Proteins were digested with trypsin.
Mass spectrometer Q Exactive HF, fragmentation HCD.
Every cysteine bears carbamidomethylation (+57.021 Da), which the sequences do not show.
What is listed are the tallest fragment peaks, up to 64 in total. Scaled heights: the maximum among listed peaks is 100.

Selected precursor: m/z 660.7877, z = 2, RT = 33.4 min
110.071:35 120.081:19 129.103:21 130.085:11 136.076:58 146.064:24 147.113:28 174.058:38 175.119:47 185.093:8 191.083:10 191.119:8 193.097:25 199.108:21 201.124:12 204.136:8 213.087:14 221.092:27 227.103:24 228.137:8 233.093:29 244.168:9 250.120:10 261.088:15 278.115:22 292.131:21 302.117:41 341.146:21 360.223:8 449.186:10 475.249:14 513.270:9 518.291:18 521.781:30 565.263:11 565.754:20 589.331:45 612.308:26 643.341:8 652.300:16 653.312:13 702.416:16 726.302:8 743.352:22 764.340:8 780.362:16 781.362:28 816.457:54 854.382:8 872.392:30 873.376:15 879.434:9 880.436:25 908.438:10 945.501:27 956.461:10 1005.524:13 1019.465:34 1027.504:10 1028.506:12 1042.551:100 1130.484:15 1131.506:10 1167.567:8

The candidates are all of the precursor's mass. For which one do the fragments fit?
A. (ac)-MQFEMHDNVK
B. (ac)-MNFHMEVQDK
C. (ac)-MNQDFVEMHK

A, peptide (ac)-MQFEMHDNVK. Matching the b and y ions to the spectrum gives 10 for A, 2 for B and 2 for C.

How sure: 99%
Interpreted peaks: 147.113 y1, 360.223 y3, 475.249 y4, 612.308 y5, 743.352 y6, 872.392 y7, 1019.465 y8, 174.058 b1, 302.117 b2, 449.186 b3, 129.103 y1-H2O, 130.085 y1-NH3, 854.382 y7-H2O, 1130.484 y9-NH3, 565.263 y9-H2O^2, 565.754 y9-NH3^2, 146.064 a1, 110.071 immonium H, 120.081 immonium F
Apparently also in the isolation window: YNPENLATLER (2+, m/z 660.33): 175.119 y1, 278.115 b2, 518.291 y4, 589.331 y5, 702.416 y6, 816.457 y7, 945.501 y8, 1042.551 y9